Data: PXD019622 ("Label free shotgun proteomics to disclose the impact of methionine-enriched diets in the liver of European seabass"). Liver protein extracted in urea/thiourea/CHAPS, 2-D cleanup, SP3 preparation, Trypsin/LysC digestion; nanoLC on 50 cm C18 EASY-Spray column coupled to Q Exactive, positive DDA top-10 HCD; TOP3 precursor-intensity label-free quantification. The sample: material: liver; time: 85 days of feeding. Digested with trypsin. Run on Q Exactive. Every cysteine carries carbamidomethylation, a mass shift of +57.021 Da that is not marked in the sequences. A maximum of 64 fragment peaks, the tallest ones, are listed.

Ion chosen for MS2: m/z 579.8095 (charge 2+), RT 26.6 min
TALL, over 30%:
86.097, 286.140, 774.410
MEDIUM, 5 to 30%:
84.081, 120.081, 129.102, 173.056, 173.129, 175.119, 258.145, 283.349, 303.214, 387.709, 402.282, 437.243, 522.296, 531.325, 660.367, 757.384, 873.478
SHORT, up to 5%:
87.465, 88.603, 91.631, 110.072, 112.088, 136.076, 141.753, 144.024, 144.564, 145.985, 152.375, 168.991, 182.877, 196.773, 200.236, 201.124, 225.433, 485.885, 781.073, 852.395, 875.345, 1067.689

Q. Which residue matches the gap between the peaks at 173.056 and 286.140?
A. Gap: 113.084 | Match: leucine or isoleucine (L/I) | Residue mass: 113.084

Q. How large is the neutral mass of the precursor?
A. 1157.604 Da, calculated as (m/z − 1.00728) × 2.

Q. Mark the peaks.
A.
175.119,y1
303.214,y2
402.282,y3
531.325,y4
660.367,y5
774.410,y6
387.709,y6^2
873.478,y7
437.243,y7^2
522.296,y9^2
173.056,b2
286.140,b3
757.384,y6-17
258.145,a3
84.081,imm K-17
86.097,imm L/I
112.088,imm R-17

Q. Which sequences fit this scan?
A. DGLVNEEVKR
Probability: 99%

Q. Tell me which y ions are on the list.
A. y1, y2, y3, y4, y5, y6, y7 and y9.

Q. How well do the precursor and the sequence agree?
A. The m/z calculates to 579.8093, so the error is +0.3 ppm.

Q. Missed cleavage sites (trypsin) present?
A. The sequence shows 1: after K9.